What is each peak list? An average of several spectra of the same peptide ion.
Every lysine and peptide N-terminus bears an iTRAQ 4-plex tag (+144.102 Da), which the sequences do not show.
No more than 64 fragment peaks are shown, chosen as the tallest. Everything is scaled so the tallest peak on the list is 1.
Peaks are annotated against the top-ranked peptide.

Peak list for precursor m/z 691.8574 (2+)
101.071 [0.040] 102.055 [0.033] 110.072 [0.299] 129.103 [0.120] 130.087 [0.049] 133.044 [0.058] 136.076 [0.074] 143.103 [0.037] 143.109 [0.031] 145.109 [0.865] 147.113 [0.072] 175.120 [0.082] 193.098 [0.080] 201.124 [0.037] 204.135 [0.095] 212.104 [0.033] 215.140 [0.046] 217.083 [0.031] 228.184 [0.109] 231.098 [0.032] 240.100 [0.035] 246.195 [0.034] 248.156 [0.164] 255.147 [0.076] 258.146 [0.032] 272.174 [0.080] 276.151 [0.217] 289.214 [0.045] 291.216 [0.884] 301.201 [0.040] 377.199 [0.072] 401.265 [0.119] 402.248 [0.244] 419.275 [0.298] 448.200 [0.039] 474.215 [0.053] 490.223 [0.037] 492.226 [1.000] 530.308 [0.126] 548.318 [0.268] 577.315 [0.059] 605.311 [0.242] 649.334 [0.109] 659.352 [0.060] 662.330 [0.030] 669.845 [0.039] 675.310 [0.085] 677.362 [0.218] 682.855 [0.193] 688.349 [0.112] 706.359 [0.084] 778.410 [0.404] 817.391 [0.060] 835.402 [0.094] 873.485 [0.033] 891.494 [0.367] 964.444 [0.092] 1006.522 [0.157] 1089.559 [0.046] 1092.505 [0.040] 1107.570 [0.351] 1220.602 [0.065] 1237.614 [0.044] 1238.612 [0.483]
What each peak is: 291.216 is y1 | 419.275 is y2 | 548.318 is y3 | 677.362 is y4 | 778.410 is y5 | 891.494 is y6 | 1006.522 is y7 | 1107.570 is y8 | 276.151 is b1 | 377.199 is b2 | 492.226 is b3 | 605.311 is b4 | 706.359 is b5 | 835.402 is b6 | 964.444 is b7 | 1092.505 is b8 | 401.265 is y2-H2O | 402.248 is y2-NH3 | 530.308 is y3-H2O | 659.352 is y4-H2O | 873.485 is y6-H2O | 1089.559 is y8-H2O | 474.215 is b3-H2O | 688.349 is b5-H2O | 817.391 is b6-H2O | 248.156 is a1 | 577.315 is a4 | 682.855 is parent-H2O++ | 215.140 is int LT | 217.083 is int TD | 231.098 is int TE | 101.071 is immonium Q | 102.055 is immonium E | 145.109 is whole tag
Sequences that fit:
1. MTDLTEEQK (confidence 99%)
Mods: only the fixed ones
Elemental formula: C52[13C]6H99N13[15N]2O21S
Theoretical neutral mass: 1381.7003 Da
Intensity explained: 74%
Cleavages seen: 8 of 8
Order taken from the database: none

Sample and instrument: The biological source of the sample is Plasmodium falciparum. Dissociation method: HCD.